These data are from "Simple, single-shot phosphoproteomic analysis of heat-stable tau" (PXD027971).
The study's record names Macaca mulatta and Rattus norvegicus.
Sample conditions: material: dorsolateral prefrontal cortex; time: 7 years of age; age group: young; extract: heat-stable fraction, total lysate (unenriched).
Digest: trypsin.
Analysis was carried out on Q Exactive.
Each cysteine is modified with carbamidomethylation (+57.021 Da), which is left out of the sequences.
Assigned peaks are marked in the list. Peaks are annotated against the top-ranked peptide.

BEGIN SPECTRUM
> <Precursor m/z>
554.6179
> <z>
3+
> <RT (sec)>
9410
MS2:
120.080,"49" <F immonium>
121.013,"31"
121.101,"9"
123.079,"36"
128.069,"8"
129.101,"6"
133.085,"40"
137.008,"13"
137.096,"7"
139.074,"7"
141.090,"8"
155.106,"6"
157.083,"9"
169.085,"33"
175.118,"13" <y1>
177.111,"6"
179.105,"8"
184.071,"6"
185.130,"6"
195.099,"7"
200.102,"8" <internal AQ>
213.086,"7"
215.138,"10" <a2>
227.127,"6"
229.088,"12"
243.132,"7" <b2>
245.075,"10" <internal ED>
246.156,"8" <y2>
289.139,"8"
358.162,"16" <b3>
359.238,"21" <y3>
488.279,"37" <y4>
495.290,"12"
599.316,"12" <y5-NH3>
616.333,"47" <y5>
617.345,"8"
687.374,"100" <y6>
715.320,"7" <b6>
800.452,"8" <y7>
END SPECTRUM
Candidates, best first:
#1 LEDEIDFLAQELAR (confidence 99%)
Modifications: none
Chemical formula: C73H116N18O26
Calculated monoisotopic mass: 1660.8308 Da
Precursor error: +0.6 ppm
Share of listed intensity explained: 54%
Protein match: Neural proliferation, differentiation and control 1 (NPDC1, F7DPX1)
Location: 106-119
Organism: Macaca mulatta
Observed mass: 1660.832 Da
Order not shown by the fragments: L1-E2, E4-D6